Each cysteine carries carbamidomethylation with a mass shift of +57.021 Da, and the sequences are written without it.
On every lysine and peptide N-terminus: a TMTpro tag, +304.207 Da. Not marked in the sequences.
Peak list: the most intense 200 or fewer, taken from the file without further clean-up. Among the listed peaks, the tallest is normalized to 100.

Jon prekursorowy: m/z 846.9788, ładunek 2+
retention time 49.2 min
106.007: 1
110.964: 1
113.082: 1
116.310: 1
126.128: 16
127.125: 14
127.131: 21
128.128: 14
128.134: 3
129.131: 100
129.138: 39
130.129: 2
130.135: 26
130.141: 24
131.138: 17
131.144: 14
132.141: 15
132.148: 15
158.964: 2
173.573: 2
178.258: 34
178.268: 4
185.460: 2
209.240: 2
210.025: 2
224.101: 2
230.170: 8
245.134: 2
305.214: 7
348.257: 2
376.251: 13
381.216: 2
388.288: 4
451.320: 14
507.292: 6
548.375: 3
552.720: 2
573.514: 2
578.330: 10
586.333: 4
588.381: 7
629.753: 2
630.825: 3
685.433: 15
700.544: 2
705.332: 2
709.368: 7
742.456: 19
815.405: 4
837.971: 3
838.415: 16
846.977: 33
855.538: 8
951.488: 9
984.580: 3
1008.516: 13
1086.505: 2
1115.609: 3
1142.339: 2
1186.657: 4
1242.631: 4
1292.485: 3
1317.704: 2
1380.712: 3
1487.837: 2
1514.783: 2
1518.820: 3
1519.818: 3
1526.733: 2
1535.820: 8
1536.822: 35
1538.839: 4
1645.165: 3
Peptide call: AMAMELGPHK
Probability: 99%
Modifications: only the fixed ones
Mass error: +4.9 ppm
Intensity explained: 76%
Cleavages seen: 9 of 9
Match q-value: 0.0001
Protein: Carbonyl reductase [NADPH] 2 (Cbr2, P08074)
Measured neutral mass: 1691.943 Da
Order taken from the database: none
Ion assignments:
451.320 y1
588.381 y2
685.433 y3
742.456 y4
855.538 y5
984.580 y6
1115.609 y7
1186.657 y8
1317.704 y9
376.251 b1
507.292 b2
578.330 b3
709.368 b4
838.415 b5
951.488 b6
1008.516 b7
1242.631 b9
348.257 a1
837.971 precursor-18^2+
846.977 precursor^2+
305.214 whole tag
126.128 tag reporter
127.125 tag reporter
127.131 tag reporter
128.128 tag reporter
128.134 tag reporter
129.131 tag reporter
129.138 tag reporter
130.129 tag reporter
130.135 tag reporter
130.141 tag reporter
131.138 tag reporter
131.144 tag reporter
132.141 tag reporter
132.148 tag reporter

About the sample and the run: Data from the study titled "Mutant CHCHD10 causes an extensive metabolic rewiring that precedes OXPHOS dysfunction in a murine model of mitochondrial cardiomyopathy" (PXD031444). Organism(s): Mus musculus. Sample conditions: material: heart. Digestion enzyme: trypsin. The instrument was Orbitrap Fusion Lumos, and the fragmentation method was HCD.